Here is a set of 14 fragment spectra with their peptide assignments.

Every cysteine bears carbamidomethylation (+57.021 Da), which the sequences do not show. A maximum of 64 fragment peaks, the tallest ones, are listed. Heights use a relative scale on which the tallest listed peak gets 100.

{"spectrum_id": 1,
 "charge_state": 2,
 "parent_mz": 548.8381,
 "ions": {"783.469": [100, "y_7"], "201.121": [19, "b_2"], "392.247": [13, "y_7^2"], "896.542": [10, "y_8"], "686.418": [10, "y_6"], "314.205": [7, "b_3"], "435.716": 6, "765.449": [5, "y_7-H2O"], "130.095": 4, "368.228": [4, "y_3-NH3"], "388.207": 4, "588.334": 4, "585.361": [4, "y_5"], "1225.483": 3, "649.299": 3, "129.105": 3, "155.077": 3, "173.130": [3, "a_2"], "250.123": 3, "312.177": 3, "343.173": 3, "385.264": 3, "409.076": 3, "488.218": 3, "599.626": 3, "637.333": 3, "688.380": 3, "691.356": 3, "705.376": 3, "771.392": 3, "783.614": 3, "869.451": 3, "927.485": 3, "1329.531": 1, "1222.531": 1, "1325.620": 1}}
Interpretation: TVIPTSLPLR (high, 90%)
Molecular formula: C50H89N13O14
Intensity explained: 71%
Source protein: Uncharacterized protein (A0A5G2QJQ4)
Precursor neutral mass: 1095.662 Da
Order taken from the database: T1-V2, S6-R10

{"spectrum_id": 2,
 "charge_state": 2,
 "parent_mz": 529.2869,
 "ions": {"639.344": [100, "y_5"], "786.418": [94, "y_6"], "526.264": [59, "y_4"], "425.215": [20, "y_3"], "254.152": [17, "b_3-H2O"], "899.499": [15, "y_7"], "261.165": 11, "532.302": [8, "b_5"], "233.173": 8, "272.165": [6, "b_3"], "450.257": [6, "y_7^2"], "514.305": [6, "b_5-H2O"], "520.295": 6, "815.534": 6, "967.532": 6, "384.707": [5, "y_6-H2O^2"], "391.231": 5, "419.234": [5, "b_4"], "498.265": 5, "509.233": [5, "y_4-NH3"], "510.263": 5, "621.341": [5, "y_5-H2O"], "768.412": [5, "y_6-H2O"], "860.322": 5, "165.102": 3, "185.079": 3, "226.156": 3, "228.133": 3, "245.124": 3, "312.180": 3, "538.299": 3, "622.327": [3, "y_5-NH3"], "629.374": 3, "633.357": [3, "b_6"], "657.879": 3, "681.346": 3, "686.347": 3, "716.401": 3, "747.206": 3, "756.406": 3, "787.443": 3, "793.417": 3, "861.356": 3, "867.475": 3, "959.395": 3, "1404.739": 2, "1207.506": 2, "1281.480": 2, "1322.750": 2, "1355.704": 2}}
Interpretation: GTLFLTSYR (very high, 99%)
Molecular formula: C49H76N12O14
Intensity explained: 75%
Precursor neutral mass: 1056.559 Da
Order taken from the database: G1-T2, S7-R9

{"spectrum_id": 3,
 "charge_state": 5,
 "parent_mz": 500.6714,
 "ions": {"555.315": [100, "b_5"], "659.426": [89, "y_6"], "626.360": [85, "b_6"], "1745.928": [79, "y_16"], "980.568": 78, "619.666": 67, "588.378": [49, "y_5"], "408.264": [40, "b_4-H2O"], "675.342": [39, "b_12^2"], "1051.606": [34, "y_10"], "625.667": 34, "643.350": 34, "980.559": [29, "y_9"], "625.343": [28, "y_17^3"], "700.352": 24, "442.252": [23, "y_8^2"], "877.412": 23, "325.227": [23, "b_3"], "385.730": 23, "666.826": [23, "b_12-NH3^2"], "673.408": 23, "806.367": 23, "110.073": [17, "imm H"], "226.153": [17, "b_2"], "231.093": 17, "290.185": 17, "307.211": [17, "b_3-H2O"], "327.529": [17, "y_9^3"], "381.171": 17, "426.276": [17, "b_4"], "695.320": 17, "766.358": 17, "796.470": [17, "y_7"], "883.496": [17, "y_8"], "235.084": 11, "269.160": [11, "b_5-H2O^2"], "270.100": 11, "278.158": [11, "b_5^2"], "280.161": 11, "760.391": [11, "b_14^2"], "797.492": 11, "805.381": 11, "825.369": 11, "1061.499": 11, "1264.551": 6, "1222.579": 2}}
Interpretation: KPVTEAQNCHLAVAPSHAVVSRK (very high, 99%)
Molecular formula: C107H179N35O32S
Intensity explained: 61%
Precursor neutral mass: 2498.321 Da
Order taken from the database: K1-P2, N8-A12, V19-K23

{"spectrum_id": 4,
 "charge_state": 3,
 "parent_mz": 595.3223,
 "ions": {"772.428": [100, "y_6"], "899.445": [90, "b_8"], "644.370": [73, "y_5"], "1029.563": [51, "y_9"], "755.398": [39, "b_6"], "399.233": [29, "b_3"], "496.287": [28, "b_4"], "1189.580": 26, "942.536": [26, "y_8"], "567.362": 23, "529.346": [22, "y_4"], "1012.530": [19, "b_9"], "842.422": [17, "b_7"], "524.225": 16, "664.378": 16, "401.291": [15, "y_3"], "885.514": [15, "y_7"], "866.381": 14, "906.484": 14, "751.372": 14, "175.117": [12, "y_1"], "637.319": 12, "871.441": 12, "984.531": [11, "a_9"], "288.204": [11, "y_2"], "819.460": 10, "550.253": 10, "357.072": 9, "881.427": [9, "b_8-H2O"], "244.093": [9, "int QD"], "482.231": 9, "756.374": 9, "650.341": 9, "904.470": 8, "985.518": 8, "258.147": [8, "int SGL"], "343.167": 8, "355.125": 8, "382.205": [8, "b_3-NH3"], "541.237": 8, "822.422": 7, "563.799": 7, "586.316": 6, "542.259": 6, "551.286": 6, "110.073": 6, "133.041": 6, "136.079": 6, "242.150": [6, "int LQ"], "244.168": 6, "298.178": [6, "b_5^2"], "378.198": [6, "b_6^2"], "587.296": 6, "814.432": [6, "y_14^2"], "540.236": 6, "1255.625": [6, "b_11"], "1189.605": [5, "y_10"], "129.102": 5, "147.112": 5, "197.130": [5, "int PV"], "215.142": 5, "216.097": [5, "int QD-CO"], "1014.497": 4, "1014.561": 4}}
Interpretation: RLEPVCSGLQDQILR (very high, 99%)
Molecular formula: C75H130N24O24S
Intensity explained: 66%
Precursor neutral mass: 1782.945 Da
Order taken from the database: L2-E3

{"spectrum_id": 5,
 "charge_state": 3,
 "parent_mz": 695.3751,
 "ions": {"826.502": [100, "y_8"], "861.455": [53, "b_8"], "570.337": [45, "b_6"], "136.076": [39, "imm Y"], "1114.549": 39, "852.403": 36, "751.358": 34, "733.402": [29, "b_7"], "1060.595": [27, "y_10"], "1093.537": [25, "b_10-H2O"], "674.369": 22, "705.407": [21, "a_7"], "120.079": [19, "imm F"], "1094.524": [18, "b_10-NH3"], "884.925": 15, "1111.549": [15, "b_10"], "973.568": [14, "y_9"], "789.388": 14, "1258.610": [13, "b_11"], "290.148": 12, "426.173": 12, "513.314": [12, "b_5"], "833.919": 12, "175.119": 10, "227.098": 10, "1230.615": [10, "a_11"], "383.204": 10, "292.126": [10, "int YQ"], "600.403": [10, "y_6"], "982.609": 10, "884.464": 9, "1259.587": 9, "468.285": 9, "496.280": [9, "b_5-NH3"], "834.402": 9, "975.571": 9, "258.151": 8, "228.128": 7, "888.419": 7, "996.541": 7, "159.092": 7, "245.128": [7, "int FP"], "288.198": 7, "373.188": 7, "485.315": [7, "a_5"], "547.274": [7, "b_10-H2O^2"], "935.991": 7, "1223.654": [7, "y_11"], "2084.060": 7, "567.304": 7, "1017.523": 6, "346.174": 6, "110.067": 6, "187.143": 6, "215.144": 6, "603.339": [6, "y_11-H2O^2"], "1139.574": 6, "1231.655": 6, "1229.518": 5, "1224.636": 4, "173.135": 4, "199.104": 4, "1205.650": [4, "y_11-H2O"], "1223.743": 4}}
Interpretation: RTLAAGYQYSFPELGVALK (high, 90%)
Molecular formula: C97H150N24O27
Intensity explained: 55%
Precursor neutral mass: 2083.103 Da
Order taken from the database: R1-A5, P12-E13, L14-K19

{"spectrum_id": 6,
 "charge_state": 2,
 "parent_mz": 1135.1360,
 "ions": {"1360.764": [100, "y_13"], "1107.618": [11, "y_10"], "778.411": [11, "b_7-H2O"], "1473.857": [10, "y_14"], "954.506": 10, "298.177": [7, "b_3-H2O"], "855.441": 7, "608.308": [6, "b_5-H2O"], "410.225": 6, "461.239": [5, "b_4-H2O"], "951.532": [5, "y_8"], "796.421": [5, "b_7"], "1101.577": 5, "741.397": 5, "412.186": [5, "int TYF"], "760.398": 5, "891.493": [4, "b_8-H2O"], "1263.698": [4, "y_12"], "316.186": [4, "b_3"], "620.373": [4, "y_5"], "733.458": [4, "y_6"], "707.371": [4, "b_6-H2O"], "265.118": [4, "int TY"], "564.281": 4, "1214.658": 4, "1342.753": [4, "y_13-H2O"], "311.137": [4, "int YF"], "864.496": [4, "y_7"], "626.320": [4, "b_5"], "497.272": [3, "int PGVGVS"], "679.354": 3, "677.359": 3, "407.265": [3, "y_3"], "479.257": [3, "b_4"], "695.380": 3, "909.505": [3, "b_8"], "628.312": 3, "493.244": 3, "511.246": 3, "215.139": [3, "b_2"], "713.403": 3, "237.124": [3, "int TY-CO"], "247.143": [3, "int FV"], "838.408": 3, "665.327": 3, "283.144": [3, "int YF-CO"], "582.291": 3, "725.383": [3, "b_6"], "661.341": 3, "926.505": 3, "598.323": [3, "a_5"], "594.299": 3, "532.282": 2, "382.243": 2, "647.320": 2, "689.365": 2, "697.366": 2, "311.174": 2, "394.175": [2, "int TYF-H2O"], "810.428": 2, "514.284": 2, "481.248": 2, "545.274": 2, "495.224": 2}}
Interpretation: TLTYFVALPGVGVSMLNVFLK (very high, 99%)
Molecular formula: C109H173N23O27S
Intensity explained: 69%
Source protein: Cytochrome c oxidase subunit (COX6A1, A0A4X1T7E7)
Precursor neutral mass: 2268.257 Da
Order taken from the database: T1-L2, G10-V11, G12-V13, N17-V18, F19-K21

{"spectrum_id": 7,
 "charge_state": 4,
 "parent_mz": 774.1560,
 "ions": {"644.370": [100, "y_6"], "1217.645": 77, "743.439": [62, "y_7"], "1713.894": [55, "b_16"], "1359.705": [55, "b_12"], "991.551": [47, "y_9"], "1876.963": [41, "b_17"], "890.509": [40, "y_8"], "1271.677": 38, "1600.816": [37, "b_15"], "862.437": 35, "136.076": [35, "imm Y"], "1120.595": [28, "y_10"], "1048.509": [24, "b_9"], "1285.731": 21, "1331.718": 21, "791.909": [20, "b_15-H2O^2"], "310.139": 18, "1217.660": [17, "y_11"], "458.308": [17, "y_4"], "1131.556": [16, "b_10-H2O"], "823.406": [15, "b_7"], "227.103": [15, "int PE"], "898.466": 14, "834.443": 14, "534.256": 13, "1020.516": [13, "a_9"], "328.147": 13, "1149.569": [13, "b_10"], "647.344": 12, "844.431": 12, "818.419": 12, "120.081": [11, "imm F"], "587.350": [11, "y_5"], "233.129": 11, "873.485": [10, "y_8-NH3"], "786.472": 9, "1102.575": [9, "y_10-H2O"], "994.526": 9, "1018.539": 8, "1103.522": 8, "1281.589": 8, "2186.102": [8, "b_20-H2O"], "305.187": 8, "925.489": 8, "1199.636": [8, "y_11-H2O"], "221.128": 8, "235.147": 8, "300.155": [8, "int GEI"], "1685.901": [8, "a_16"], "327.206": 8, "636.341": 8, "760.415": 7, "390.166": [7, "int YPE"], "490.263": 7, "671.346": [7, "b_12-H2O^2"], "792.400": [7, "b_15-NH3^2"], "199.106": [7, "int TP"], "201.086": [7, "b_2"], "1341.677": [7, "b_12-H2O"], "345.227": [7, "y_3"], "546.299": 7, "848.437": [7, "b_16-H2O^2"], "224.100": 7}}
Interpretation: EAIESHRPQTPLPSGIYPETFVGEIVAR (very high, 99%)
Molecular formula: C139H217N37O43
Intensity explained: 65%
Precursor neutral mass: 3092.595 Da
Order taken from the database: E1-A2, I3-R7, P8-Q9, P11-L12, P13-G15, V26-R28

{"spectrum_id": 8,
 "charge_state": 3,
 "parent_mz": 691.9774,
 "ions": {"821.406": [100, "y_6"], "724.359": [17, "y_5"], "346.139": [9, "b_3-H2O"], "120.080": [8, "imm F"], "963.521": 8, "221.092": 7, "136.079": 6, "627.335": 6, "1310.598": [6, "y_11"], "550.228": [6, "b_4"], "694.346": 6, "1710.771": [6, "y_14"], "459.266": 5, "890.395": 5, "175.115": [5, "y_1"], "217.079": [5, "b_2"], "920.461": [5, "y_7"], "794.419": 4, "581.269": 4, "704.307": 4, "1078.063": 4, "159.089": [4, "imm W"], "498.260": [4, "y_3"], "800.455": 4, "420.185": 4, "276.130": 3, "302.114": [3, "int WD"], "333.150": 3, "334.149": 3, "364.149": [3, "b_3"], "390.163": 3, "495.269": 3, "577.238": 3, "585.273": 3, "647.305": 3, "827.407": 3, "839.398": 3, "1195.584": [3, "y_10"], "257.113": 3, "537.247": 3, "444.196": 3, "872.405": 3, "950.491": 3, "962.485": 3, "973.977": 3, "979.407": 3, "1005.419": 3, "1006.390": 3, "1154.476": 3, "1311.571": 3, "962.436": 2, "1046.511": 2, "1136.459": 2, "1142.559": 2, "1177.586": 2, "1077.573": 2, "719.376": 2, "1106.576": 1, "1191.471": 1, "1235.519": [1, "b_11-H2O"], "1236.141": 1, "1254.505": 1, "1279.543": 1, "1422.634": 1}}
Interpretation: DTFWDVDGSMVPPEWHR (very high, 99%)
Molecular formula: C94H128N24O28S
Intensity explained: 54%
Precursor neutral mass: 2072.910 Da
Order taken from the database: D1-T2, D5-V6, G8-M10, P13-E14, W15-H16

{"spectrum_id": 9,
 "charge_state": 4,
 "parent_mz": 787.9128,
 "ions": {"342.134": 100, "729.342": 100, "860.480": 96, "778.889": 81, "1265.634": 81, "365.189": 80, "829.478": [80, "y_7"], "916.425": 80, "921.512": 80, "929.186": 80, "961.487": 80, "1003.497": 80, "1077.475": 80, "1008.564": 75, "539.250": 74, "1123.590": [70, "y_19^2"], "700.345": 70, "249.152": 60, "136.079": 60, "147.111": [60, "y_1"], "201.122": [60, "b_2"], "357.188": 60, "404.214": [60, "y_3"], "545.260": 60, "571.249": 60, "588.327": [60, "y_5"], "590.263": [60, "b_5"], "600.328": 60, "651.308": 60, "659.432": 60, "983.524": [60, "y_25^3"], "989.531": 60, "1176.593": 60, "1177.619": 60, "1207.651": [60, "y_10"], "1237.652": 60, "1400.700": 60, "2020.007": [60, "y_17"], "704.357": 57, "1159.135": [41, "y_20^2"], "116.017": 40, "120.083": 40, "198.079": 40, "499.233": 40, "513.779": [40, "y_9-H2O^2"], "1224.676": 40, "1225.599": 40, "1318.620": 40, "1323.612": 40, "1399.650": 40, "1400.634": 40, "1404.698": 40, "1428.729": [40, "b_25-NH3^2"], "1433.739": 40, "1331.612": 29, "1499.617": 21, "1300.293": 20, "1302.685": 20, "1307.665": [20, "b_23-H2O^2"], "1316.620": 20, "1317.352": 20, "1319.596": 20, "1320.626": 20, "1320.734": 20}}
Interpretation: ISM(+15.99)QNLEALLVANRDKEYQSQIALQEK (high, 90%)
Molecular formula: C135H226N38O46S
Intensity explained: 22%
Source protein: Testis specific 10 (TSGA10, A0A8D1HWX1)
Precursor neutral mass: 3147.622 Da
Order taken from the database: I1-S2, M3-N5, L6-E7, V11-E17, Y18-S20, Q21-I22, A23-L24, Q25-E26

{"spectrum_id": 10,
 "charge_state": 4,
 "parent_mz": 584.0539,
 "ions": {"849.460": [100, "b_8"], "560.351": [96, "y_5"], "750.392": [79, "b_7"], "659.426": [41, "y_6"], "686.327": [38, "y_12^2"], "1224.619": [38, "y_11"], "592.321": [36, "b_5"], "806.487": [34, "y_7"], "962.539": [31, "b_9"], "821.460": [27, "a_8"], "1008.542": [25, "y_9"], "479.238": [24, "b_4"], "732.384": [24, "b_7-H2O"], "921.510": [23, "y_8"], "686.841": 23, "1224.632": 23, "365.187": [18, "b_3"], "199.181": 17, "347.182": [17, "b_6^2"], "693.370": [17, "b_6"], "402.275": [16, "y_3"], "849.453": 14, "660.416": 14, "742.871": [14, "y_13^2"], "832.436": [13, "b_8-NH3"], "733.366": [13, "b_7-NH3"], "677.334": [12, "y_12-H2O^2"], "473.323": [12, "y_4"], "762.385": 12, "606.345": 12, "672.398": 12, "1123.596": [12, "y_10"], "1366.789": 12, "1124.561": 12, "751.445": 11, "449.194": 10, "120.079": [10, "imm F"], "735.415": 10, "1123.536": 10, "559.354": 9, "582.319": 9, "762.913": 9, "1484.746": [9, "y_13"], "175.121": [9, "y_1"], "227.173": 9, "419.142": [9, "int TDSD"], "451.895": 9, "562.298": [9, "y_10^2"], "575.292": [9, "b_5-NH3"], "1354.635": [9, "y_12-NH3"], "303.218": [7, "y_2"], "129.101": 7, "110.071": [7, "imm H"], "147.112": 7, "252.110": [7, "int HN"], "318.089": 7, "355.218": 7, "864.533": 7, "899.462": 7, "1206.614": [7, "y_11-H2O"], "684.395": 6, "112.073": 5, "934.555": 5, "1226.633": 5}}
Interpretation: NLHNITGVLM(+15.99)TDSDFVSAVKR (very high, 99%)
Molecular formula: C100H165N29O33S
Intensity explained: 74%
Source protein: A-kinase anchoring protein 4 (AKAP4, A0A286ZWH7)
Precursor neutral mass: 2332.186 Da
Order taken from the database: N1-H3

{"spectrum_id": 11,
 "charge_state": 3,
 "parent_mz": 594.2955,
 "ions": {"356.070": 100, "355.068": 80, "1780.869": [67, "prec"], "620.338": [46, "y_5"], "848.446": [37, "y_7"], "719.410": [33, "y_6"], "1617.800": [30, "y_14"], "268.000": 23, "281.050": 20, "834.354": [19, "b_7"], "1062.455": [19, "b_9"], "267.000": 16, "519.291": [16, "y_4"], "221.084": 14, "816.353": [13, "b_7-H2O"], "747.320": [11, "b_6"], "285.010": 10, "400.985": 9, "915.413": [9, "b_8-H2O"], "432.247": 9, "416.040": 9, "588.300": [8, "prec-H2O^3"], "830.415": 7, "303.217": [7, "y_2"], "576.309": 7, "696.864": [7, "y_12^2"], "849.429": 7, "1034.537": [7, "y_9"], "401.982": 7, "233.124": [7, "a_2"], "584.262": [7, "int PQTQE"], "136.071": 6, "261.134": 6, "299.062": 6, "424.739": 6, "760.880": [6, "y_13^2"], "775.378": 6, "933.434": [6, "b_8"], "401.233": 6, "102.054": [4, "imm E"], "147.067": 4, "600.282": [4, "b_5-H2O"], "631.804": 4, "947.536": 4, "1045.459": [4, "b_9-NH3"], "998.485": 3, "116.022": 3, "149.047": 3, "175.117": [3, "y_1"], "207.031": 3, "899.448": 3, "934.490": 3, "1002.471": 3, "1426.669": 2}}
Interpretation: YPQTQESVEVTSEKR (very high, 99%)
Molecular formula: C75H121N21O29
Intensity explained: 49%
Precursor neutral mass: 1779.865 Da
Order taken from the database: T4-E6, S12-E13

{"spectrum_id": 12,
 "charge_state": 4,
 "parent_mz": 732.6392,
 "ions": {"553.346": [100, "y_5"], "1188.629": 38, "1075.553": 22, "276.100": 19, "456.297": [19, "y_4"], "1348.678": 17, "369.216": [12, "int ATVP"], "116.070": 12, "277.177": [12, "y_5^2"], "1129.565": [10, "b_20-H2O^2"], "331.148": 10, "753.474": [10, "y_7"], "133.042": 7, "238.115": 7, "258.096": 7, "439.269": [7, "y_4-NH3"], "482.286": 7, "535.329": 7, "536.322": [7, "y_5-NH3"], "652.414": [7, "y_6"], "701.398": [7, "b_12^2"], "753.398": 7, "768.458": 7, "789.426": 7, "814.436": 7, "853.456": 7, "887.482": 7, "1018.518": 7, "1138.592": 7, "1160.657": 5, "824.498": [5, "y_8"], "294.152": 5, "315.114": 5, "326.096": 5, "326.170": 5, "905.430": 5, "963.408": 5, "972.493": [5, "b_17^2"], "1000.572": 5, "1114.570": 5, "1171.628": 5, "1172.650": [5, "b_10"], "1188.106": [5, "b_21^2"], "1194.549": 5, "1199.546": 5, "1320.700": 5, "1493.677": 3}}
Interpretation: VSLEYRPVIDKTLNEADCATVPPAIR (high, 90%)
Molecular formula: C128H211N35O41S
Intensity explained: 43%
Precursor neutral mass: 2926.528 Da
Order taken from the database: V1-D10, K11-T12, L13-D17, P23-R26

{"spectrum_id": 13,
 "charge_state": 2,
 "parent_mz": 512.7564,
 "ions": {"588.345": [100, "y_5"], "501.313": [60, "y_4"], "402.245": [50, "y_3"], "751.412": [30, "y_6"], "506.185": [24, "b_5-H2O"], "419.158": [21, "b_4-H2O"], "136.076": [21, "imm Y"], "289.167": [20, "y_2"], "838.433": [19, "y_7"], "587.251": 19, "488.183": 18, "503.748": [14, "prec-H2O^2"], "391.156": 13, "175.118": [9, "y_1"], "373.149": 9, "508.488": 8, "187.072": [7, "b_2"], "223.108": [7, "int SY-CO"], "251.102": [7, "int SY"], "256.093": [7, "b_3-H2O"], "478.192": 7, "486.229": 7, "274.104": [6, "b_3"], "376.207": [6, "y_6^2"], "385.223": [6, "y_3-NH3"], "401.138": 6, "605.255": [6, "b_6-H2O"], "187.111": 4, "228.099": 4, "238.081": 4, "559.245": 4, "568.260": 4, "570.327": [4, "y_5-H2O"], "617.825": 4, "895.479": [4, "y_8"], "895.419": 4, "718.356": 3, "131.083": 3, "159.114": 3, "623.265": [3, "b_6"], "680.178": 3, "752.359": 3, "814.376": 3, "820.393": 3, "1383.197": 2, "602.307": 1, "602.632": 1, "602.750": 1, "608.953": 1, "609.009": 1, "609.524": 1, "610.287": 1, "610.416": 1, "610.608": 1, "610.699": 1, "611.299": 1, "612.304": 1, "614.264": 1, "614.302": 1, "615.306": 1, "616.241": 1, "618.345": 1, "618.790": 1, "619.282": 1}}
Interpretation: EGSYSVLNR (very high, 99%)
Molecular formula: C43H69N13O16
Intensity explained: 72%
Precursor neutral mass: 1023.498 Da
Order taken from the database: none

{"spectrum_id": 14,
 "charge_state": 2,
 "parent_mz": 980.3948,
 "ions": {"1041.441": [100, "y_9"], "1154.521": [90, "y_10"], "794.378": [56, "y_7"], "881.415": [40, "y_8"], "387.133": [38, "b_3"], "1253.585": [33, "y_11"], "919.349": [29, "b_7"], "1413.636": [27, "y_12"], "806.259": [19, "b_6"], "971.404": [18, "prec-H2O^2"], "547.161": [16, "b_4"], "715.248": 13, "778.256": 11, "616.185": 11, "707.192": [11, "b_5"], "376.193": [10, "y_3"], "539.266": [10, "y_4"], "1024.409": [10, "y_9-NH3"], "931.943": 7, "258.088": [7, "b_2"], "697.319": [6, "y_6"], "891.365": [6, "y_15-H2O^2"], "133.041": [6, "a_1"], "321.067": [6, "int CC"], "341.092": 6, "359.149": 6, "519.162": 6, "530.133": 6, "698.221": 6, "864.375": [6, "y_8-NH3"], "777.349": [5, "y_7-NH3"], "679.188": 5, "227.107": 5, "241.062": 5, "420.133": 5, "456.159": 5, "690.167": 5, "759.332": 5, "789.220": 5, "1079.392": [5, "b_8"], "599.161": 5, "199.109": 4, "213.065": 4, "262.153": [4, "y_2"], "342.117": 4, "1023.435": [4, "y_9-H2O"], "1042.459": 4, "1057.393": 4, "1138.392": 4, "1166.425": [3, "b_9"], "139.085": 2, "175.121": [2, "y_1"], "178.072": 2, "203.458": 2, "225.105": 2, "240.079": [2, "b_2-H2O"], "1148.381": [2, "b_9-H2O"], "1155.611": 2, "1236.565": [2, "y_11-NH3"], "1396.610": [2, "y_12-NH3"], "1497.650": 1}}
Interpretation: CPECCVICSPGTYNSR (very high, 99%)
Molecular formula: C77H122N24O28S4
Intensity explained: 79%
Source protein: Zona pellucida-binding protein 1 (ZPBP, Q29108)
Precursor neutral mass: 1958.775 Da
Order taken from the database: C1-P2, G11-T12

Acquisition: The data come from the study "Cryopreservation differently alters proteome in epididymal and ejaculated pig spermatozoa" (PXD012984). Species sampled: Sus scrofa domesticus. Digestion: trypsin. MS used: TripleTOF 5600.